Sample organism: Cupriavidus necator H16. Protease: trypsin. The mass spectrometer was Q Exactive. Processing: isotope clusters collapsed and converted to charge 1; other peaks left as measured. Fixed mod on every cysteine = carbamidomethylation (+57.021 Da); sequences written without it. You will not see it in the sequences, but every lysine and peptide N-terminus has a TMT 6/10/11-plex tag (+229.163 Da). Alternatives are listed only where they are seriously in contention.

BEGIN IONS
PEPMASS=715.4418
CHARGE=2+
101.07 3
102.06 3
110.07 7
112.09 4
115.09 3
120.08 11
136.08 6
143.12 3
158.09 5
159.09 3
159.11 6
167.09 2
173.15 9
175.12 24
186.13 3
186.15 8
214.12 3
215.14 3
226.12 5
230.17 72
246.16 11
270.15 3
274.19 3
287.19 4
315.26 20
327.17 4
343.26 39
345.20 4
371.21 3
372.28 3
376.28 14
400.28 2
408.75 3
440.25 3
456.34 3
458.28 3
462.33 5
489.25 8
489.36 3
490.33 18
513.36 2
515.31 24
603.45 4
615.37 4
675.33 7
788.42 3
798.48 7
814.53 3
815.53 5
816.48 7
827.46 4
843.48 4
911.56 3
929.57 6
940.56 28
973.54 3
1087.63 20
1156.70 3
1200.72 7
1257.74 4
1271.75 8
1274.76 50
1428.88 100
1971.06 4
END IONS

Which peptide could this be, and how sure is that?
LFPQTLINVR (prob. 0.99)

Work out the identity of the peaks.
- 175.12: y1
- 274.19: y2
- 940.56: y8
- 1087.63: y9
- 343.26: b1
- 490.33: b2
- 816.48: b5
- 929.57: b6
- 1156.70: b8
- 158.09: y1-NH3
- 371.21: y3-NH3
- 798.48: b5-H2O
- 911.56: b6-H2O
- 315.26: a1
- 462.33: a2
- 327.17: int(PQT)
- 440.25: int(PQTL)
- 101.07: immonium Q
- 112.09: immonium R-NH3
- 120.08: immonium F
- 230.17: cleaved tag

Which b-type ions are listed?
b1, b2, b5, b6 and b8.